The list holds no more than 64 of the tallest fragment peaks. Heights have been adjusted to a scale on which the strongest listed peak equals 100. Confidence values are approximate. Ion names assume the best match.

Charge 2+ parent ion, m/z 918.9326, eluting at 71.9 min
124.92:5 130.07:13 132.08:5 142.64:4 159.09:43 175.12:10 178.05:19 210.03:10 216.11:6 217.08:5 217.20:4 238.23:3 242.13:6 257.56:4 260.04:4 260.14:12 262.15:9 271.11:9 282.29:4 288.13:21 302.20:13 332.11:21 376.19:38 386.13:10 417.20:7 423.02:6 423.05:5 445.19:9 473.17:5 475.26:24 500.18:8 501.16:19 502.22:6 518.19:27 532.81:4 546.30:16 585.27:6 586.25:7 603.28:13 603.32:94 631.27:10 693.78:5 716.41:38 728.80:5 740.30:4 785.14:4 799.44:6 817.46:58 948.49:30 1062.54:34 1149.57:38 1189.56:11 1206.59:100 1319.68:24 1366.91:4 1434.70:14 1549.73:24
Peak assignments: y1+ +R at 175.12, y2+ +S at 262.15, y3+ +N at 376.19, y4+ +V at 475.26, y5+ +A at 546.30, y6+ +G at 603.32, y7+ +I at 716.41, y8+ +T at 817.46, y9+ +M at 948.49, y10+ +N at 1062.54, y11+ +S at 1149.57, y12+ +G at 1206.59, y13+ +L at 1319.68, y14+ +D at 1434.70, y15+ +N[Deamidated] at 1549.73, b2+ +WT at 288.13, b4+ +N[Deamidated]D at 518.19, b5+ +L at 631.27, y8-H2O+ at 799.44, y12-NH3+ at 1189.56, b3-NH3+ at 386.13, b4-H2O+ at 500.18, b4-NH3+ at 501.16, a2+ at 260.14, a5+ at 603.28, TN[Deamidated] internal at 217.08, TN[Deamidated]D internal at 332.11, TN[Deamidated]DL internal at 445.19, Imm-W at 159.09
Top hit: WTN[Deamidated]DLGSNMTIGAVNSR
Certainty: confident
Lower-ranked matches: none in contention
Mods: deamidation on N3
Chemical formula: C76H121N23O28S
Calculated monoisotopic mass: 1835.8472 Da
Error: +1.9 ppm
Matched intensity: 81%
Bonds covered: 15 of 16
From protein: Avidin (AVD, P02701)
Order not shown by the fragments: W1-T2

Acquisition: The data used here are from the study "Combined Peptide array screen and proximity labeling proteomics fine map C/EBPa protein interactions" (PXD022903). The sample originates from Homo sapiens. Recorded for this sample: strain: NB4; material: cells; extract: neutravidin pulldown of biotinylated proteins; method: BioID, label-free DDA, Q Exactive HF-X. Proteolysis was carried out with trypsin. Acquired with HCD fragmentation.